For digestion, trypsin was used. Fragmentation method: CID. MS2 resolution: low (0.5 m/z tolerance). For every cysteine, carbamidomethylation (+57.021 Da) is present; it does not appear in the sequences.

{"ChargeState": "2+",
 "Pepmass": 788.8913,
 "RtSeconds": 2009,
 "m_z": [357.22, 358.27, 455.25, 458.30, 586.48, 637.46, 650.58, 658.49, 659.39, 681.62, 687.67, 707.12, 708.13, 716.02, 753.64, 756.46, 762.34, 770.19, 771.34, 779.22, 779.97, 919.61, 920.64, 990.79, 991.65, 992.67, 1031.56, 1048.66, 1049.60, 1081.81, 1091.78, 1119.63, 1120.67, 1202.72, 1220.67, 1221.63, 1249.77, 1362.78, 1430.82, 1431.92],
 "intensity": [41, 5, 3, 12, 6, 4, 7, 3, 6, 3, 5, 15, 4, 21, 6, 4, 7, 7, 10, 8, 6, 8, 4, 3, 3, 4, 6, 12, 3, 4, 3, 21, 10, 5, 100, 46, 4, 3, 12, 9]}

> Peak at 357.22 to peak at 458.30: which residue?
The distance between the peaks is 101.08, which fits the residue mass of threonine (T), 101.05.

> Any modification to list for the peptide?
None to report.

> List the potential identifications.
AINRMGFEEATPIQ
P(correct): 0.99
Could also be: -

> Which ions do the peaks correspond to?
357.22 y3 | 458.30 y4 | 658.49 y6 | 753.64 y13^2 | 455.25 b4 | 586.48 b5 | 919.61 b8 | 1048.66 b9 | 1119.63 b10 | 1220.67 b11 | 1430.82 b13 | 716.02 b13^2 | 1031.56 b9-17 | 1202.72 b11-18 | 707.12 b13-18^2 | 779.97 precursor-18^2 | 358.27 y3 13C | 920.64 b8 13C | 1049.60 b9 13C | 1120.67 b10 13C | 1221.63 b11 13C | 1431.92 b13 13C

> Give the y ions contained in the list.
y3, y4, y6 and y13.

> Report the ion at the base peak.
m/z 1220.67 is labelled b11, which refers to the first 11 residues (AINRMGFEEAT), charge 1+.

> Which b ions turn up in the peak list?
b4, b5, b8, b9, b10, b11 and b13.

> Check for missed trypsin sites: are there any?
1 (after R4).